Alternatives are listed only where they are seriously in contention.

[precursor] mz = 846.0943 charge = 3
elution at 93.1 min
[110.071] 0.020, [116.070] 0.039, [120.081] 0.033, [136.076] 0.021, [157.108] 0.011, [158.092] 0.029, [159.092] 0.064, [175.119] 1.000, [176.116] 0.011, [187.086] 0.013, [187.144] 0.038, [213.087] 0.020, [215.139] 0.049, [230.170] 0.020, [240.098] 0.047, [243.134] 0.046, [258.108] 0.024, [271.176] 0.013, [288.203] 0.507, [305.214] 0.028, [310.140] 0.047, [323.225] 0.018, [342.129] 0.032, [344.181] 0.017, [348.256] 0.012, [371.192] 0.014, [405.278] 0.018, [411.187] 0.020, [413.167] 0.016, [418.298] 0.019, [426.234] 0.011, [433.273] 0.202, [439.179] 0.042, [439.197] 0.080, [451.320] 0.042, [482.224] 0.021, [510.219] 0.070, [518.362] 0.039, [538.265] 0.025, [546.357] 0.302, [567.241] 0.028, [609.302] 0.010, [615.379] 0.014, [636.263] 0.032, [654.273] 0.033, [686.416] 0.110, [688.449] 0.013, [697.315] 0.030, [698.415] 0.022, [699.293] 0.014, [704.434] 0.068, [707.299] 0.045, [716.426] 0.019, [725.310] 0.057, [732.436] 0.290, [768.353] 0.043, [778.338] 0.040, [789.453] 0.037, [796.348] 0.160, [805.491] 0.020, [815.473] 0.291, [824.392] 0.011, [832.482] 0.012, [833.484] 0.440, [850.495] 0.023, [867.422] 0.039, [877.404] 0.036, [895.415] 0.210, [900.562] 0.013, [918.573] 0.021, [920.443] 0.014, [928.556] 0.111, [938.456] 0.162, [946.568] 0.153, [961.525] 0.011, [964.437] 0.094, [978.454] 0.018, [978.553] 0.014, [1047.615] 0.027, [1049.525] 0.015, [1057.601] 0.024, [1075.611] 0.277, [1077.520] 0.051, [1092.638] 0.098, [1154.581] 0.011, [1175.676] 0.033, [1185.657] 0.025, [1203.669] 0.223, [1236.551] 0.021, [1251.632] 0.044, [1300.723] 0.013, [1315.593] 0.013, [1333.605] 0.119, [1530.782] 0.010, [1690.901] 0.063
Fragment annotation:
y(1)	175.119
y(2)	288.203
y(3)	439.197
y(4)	538.265
y(5)	609.302
y(8)	824.392
y(12)	1236.551
y(13)	1333.605
b(1)	433.273
b(2)	546.357
b(3)	732.436
b(4)	833.484
b(5)	946.568
b(6)	1075.611
b(7)	1203.669
b(8)	1300.723
y(1)-H2O	157.108
y(1)-NH3	158.092
y(2)-NH3	271.176
y(13)-H2O	1315.593
b(4)-H2O	815.473
b(5)-H2O	928.556
b(6)-H2O	1057.601
b(7)-H2O	1185.657
a(1)	405.278
a(2)	518.362
a(3)	704.434
a(4)	805.491
a(5)	918.573
a(6)	1047.615
a(7)	1175.676
internal TL-CO	187.144
internal PD	213.087
internal TL	215.139
internal EQ-H2O	240.098
internal LE	243.134
internal EQ	258.108
internal PPD	310.140
internal PDE	342.129
internal TLE	344.181
internal LEQ	371.192
internal PDEA	413.167
internal PPDE	439.179
internal PPDEA	510.219
internal PPDEAG	567.241
immonium W	159.092
intact tag	305.214
Leading candidate: [TMTpro]-QIWTLEQPPDEAGSAAVC[Trioxidation]LR (prob. 0.90)
Mods: a TMTpro tag on the N-terminus and trioxidation on C18; Molecular formula: C103[13C]7H175N27[15N]2O37S; Monoisotopic mass: 2535.2600 Da; Bond coverage: 14 of 19; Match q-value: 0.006; Measured neutral mass: 2535.261 Da; Stretches of unproven order: P9-A12, G13-A15

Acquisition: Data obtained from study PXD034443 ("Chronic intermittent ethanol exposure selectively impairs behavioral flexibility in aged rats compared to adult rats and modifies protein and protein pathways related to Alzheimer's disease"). Sample from Rattus norvegicus. Proteolysis: trypsin. For these measurements the instrument was Q Exactive HF.